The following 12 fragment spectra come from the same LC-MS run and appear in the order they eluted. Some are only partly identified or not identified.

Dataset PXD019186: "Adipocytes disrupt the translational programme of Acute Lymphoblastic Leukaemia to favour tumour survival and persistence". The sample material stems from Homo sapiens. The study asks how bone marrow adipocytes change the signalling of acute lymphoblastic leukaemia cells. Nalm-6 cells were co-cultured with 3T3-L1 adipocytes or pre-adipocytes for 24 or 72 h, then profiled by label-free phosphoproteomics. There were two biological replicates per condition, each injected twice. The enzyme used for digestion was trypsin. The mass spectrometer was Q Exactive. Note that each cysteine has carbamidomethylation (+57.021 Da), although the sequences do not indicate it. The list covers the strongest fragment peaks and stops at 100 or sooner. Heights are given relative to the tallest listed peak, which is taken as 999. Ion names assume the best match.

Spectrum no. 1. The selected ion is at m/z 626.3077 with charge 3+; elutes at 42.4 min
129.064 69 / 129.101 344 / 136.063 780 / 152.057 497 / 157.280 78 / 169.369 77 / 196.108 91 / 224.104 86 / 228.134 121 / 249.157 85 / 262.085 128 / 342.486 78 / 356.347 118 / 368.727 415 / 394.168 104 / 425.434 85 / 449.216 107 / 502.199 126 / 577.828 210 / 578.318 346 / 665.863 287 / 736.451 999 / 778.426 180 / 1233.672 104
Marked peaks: 129.101 = y1-H2O; 224.104 = b3-H3PO4; 368.727 = y7(2+); 449.216 = b6-H3PO4; 665.863 = y13(2+); 736.451 = y7; 778.426 = y16(2+); 1233.672 = y12
Putative peptide: GS[+79.9663]PAGPPPSQGQPAARPPK
Estimated confidence: weak, 60%

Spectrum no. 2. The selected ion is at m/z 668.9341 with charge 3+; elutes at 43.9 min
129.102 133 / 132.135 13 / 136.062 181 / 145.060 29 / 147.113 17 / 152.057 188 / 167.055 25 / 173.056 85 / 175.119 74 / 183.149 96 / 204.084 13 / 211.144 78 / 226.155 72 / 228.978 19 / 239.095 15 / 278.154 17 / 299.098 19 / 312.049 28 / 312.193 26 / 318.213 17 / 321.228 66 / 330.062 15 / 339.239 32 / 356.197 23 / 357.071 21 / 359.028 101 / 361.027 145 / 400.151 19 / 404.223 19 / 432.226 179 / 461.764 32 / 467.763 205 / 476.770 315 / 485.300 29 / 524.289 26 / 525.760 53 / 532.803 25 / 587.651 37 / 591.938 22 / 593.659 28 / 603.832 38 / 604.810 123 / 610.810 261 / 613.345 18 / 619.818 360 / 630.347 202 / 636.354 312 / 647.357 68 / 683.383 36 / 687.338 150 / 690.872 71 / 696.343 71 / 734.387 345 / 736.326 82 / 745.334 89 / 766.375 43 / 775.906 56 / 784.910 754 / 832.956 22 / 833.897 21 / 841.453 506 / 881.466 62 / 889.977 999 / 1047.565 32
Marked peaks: 129.102 = y1-H2O; 145.060 = a2; 147.113 = y1; 173.056 = b2; 278.154 = y2; 299.098 = b4-H2O; 400.151 = b5-H2O; 432.226 = y4; 745.334 = y14-H3PO4(2+)
Putative peptide: DGSGTPSRHSLS[+79.9663]GSS[+79.9663]PGMK
Estimated confidence: very weak, 25%
Alternatives: DGSGTPSRHS[+79.9663]LSGSS[+79.9663]PGMK (very weak, 20%); DGSGTPSRHSLSGS[+79.9663]S[+79.9663]PGMK (very weak, 10%); DGSGTPSRHS[+79.9663]LS[+79.9663]GSSPGMK (very weak, 10%)

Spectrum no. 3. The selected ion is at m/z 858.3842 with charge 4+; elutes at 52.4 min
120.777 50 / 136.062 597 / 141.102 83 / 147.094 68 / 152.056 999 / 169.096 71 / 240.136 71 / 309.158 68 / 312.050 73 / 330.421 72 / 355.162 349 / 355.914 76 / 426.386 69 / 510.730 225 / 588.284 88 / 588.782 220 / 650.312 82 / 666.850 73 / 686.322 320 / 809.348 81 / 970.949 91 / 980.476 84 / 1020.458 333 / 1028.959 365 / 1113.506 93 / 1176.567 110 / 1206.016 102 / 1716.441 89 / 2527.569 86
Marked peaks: 240.136 = int. PAA; 309.158 = b7(2+); 355.162 = int. PAAD; 510.730 = y11(2+); 650.312 = y7; 686.322 = b8-H3PO4; 1020.458 = y11; 1028.959 = b22(2+); 1206.016 = b26(2+)
Putative peptide: RAGSSASS[+79.9663]PPSASSSPHPSAAVPAADPADSASGSSNK
Estimated confidence: very weak, 30%
Alternatives: RAGSSASSPPSASSS[+79.9663]PHPSAAVPAADPADSASGSSNK (very weak, 10%); RAGSSAS[+79.9663]SPPSASSSPHPSAAVPAADPADSASGSSNK (very weak, 5%)

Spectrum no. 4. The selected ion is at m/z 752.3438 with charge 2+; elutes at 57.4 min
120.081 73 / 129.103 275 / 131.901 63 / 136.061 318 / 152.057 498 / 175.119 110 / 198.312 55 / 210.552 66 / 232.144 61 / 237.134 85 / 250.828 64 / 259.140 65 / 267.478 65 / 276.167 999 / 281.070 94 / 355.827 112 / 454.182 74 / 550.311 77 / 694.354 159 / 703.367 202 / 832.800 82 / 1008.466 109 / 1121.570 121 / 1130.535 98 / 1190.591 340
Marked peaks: 120.081 = Imm-F; 175.119 = y1; 259.140 = y2-NH3; 276.167 = y2; 703.367 = prec-H3PO4(2+); 1008.466 = y8; 1121.570 = y9; 1130.535 = b10-H3PO4; 1190.591 = y10-H3PO4
Putative peptide: KSS[+79.9663]INEQFVDTR
Estimated confidence: moderate, 75%
Alternatives: KS[+79.9663]SINEQFVDTR (very weak, 15%)
Organism: Homo sapiens

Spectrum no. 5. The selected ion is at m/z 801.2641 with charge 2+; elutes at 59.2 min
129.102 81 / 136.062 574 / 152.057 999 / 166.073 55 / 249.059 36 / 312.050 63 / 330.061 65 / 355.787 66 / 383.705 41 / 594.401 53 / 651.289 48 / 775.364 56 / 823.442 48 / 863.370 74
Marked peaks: 651.289 = y5; 863.370 = y7
Putative peptide: IMS[+79.9663]CS[+79.9663]PDTQCSR
Estimated confidence: weak, 60%

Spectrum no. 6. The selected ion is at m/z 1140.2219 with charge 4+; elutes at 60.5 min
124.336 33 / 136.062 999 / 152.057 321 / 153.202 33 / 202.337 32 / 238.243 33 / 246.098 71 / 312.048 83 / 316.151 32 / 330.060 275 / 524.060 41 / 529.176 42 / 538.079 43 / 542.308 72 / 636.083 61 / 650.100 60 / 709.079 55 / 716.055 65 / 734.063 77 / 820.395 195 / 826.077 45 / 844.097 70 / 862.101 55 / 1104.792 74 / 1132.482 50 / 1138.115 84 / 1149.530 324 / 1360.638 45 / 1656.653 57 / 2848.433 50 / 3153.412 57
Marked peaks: 542.308 = b5; 820.395 = b7; 1132.482 = b10-NH3; 1149.530 = b10; 1656.653 = y28(2+)
Putative peptide: RQSGLYDSQNPPTVNNCAQDRES[+79.9663]PDGSYTEEQSQESEM[+15.9949]K
Estimated confidence: very weak, 25%
Alternatives: RQSGLYDSQNPPTVNNCAQDRESPDGSYTEEQSQES[+79.9663]EM[+15.9949]K (very weak, 10%); RQSGLYDSQNPPTVNNCAQDRESPDGSYTEEQS[+79.9663]QESEM[+15.9949]K (very weak, 5%); RQSGLYDSQNPPTVNNCAQDRESPDGSY[+79.9663]TEEQSQESEM[+15.9949]K (very weak, 5%)

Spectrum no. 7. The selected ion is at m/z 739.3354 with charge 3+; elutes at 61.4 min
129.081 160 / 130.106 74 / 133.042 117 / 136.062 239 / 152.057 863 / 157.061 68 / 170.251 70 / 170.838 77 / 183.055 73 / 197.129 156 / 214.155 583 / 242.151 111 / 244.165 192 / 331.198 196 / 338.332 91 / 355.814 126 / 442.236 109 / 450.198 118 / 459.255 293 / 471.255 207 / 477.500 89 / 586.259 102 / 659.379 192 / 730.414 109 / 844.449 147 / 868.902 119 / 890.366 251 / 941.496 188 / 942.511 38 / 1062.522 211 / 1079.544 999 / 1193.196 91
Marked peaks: 133.042 = Imm-C(cam); 214.155 = a2; 242.151 = b2; 244.165 = y2; 331.198 = y3; 442.236 = y4-NH3; 459.255 = y4; 471.255 = y9(2+); 659.379 = y6; 730.414 = y7; 844.449 = y8; 890.366 = b9-H2O; 941.496 = y9
Putative peptide: QISSSSTGCLSS[+79.9663]PNATVQSPK
Estimated confidence: very weak, 15%
Alternatives: QISS[+79.9663]SSTGCLSSPNATVQSPK (very weak, 15%); QIS[+79.9663]SSSTGCLSSPNATVQSPK (very weak, 15%); QISSS[+79.9663]STGCLSSPNATVQSPK (very weak, 15%)

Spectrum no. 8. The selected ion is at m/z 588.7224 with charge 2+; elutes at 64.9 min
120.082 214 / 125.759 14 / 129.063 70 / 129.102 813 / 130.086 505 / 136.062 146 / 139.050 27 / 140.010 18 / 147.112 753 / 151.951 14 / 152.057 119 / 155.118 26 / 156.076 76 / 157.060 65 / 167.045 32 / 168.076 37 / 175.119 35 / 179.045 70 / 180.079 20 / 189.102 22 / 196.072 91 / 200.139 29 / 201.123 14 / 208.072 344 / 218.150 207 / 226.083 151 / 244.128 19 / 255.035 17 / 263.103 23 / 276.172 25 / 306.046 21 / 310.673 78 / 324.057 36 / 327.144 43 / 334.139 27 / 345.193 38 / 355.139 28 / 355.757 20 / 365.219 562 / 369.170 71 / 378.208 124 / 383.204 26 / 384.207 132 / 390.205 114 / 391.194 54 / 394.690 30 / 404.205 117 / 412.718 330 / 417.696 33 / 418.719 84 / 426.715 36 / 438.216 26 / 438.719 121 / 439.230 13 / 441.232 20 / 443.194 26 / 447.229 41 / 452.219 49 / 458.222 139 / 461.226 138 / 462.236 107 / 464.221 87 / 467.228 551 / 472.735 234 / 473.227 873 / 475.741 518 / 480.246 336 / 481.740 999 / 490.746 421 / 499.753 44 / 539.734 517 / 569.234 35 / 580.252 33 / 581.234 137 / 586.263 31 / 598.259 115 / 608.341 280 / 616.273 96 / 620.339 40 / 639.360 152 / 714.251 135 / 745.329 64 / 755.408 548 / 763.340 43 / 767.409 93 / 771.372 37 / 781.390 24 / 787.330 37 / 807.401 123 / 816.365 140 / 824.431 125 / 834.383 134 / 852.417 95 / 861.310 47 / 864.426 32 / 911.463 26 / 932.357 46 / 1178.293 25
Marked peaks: 120.082 = Imm-F; 129.102 = y1-H2O; 130.086 = y1-NH3; 140.010 = a1; 147.112 = y1; 157.060 = b2-H3PO4; 200.139 = y2-H2O; 201.123 = y2-NH3; 218.150 = y2; 255.035 = b2; 324.057 = b3-H3PO4; 334.139 = int. DFA; 365.219 = y3; 378.208 = y6(2+); 391.194 = int. FKD; 412.718 = y7-H3PO4(2+); 462.236 = y4-H2O; 480.246 = y4; 539.734 = prec-H3PO4(2+); 608.341 = y5; 714.251 = b6-H3PO4; 755.408 = y6; 824.431 = y7-H3PO4; 861.310 = b7-H3PO4; 911.463 = y8-H3PO4; 932.357 = b8-H3PO4
Putative peptide: S[+79.9663]SS[+79.9663]FKDFAK
Estimated confidence: strong, 90%
Alternatives: SS[+79.9663]S[+79.9663]FKDFAK (very weak, 5%)
Organism: Homo sapiens; Residues the ladder does not order: S1-S2

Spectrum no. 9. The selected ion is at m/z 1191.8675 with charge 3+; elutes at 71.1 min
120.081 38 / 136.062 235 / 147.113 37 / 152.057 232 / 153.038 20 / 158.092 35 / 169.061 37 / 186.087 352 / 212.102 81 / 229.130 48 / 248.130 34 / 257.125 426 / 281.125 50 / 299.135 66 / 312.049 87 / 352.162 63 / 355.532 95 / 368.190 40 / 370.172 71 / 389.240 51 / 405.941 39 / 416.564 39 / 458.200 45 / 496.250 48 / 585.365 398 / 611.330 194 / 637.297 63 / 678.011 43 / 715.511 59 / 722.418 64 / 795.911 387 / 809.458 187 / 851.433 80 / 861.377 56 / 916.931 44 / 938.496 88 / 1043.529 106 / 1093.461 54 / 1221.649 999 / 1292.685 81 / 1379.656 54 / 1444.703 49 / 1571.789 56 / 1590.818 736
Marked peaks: 120.081 = Imm-F; 147.113 = y1; 158.092 = a2; 169.061 = b2-NH3; 186.087 = b2; 212.102 = int. PN; 229.130 = a3; 257.125 = b3; 281.125 = int. PNS-H2O; 299.135 = int. PNS; 370.172 = int. PNSA; 389.240 = y3; 496.250 = int. PGNVQ; 585.365 = y5; 611.330 = y11(2+); 637.297 = int. PSVESH; 722.418 = y6; 795.911 = y15(2+); 809.458 = y7; 851.433 = y16-NH3(2+); 861.377 = b10; 938.496 = y8; 1043.529 = y20(2+); 1221.649 = y11; 1292.685 = y12; 1590.818 = y15
Putative peptide: NAAFGQSGGAGSDSNS[+79.9663]PGNVQPNSAPSVESHPVLEK
Estimated confidence: weak, 60%
Alternatives: NAAFGQSGGAGS[+79.9663]DSNSPGNVQPNSAPSVESHPVLEK (very weak, 10%); NAAFGQSGGAGSDS[+79.9663]NSPGNVQPNSAPSVESHPVLEK (very weak, 10%); NAAFGQS[+79.9663]GGAGSDSNSPGNVQPNSAPSVESHPVLEK (very weak, 5%)
Organism: Homo sapiens

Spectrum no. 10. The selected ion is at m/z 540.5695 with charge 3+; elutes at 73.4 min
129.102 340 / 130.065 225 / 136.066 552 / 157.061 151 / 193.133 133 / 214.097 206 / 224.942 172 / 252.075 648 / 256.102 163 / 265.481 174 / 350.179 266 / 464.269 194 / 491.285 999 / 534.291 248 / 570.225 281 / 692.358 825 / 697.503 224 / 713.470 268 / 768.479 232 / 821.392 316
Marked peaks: 129.102 = y1-H2O; 534.291 = y5; 692.358 = y7; 821.392 = y8
Putative peptide: S[+79.9663]ASSSWLEGTSTQAK
Estimated confidence: very weak, 20%
Alternatives: SAS[+79.9663]SSWLEGTSTQAK (very weak, 15%); SASS[+79.9663]SWLEGTSTQAK (very weak, 15%); SASSS[+79.9663]WLEGTSTQAK (very weak, 10%)

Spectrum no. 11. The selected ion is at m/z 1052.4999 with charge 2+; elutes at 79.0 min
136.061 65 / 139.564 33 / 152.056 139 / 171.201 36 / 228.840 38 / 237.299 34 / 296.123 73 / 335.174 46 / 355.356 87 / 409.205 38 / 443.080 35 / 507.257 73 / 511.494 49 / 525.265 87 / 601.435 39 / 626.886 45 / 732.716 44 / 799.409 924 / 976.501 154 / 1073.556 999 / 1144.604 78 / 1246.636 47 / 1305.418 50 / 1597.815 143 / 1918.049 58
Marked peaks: 296.123 = b3-H3PO4; 409.205 = b4-H3PO4; 525.265 = int. PPSATA; 799.409 = y16(2+); 976.501 = y9; 1073.556 = y10; 1144.604 = y11; 1597.815 = y16
Putative peptide: S[+79.9663]EPLPPSATAPPPPGPMQPR
Estimated confidence: strong, 90%
Organism: Homo sapiens; Residues the ladder does not order: S1-L4, P5-T9, P12-R20

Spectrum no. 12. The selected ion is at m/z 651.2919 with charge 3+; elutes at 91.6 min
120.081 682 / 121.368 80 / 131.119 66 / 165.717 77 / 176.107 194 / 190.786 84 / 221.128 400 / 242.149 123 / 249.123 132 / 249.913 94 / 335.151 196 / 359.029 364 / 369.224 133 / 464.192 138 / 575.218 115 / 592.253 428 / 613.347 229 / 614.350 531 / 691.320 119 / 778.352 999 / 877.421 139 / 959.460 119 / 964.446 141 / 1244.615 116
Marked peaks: 120.081 = Imm-F; 221.128 = a2; 249.123 = b2; 335.151 = y2; 464.192 = y3; 575.218 = y4-NH3; 592.253 = y4; 691.320 = y5; 778.352 = y6; 877.421 = y7; 964.446 = y8
Putative peptide: FTSGAFLS[+79.9663]PSVSVQECR
Estimated confidence: strong, 85%
Alternatives: FTS[+79.9663]GAFLSPSVSVQECR (very weak, 10%)
Organism: Homo sapiens; Residues the ladder does not order: F1-T2, S3-P9, C16-R17